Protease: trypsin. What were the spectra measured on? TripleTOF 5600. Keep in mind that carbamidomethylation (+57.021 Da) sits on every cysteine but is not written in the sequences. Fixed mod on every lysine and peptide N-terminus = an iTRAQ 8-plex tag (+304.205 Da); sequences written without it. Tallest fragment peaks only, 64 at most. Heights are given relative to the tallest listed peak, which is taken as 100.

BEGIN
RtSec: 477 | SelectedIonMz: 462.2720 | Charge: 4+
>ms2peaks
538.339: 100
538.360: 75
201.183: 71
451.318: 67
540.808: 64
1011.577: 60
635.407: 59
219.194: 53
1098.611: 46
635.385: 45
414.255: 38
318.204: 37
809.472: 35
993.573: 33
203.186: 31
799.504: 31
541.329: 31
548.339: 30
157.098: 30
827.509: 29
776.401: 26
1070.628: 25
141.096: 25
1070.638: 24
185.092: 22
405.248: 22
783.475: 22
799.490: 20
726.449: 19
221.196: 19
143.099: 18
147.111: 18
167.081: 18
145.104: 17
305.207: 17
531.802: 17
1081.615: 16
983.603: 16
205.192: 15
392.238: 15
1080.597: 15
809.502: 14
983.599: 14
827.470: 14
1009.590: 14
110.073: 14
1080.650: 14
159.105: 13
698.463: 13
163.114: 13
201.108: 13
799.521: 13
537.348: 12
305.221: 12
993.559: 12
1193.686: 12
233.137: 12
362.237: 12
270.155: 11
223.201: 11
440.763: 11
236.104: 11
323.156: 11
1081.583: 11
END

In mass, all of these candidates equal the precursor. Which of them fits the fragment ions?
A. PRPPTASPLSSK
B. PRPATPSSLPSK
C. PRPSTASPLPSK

Which one? B, PRPATPSSLPSK. Compare the matched b and y ions: 4 for A, 9 for B and 5 for C.

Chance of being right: 0.99
Fragment matches: 538.360 y2, 451.318 y1, 540.808 b8-H2O^2, 1011.577 b7, 635.407 y3, 1098.611 b8, 414.255 b5^2, 318.204 y3^2, 993.573 b7-H2O, 799.504 a5, 827.509 b5, 1070.628 a8, 405.248 b5-H2O^2, 726.449 b4, 1080.597 b8-H2O, 809.502 b5-H2O, 983.599 a7, 698.463 a4, 1193.686 b9-H2O, 1081.583 b8-NH3